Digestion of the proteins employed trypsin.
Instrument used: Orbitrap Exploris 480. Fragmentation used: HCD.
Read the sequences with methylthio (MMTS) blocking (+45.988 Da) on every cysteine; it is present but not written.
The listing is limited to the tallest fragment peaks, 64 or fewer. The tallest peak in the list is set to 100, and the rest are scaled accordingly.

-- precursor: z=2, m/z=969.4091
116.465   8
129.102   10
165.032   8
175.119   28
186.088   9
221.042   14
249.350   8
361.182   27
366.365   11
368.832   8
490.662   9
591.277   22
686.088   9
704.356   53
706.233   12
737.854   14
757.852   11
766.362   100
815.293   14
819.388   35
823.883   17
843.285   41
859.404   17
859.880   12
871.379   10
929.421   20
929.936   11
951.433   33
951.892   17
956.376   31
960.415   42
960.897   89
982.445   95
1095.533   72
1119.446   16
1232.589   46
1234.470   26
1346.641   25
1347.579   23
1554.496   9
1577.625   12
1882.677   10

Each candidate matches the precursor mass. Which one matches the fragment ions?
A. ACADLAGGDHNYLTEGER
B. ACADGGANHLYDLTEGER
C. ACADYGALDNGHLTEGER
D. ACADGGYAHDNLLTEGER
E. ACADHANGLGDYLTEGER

Option: B; peptide: ACADGGANHLYDLTEGER.

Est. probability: 0.99
Explained peaks: 175.12 is y1+, 361.18 is y3+, 591.28 is y5+, 704.36 is y6+, 819.39 is y7+, 982.45 is y8+, 1095.53 is y9+, 1232.59 is y10+, 1346.64 is y11+, 737.85 is y13++, 766.36 is y14++, 823.88 is y15++, 859.40 is y16++, 221.04 is b2+, 706.23 is b8+, 843.29 is b9+, 956.38 is b10+, 1119.45 is b11+, 1234.47 is b12+, 1577.63 is b15+, 757.85 is y14-NH3++, 815.29 is a9+, 960.42 is precursor-H2O++, 960.90 is precursor-NH3++, 186.09 is internal AN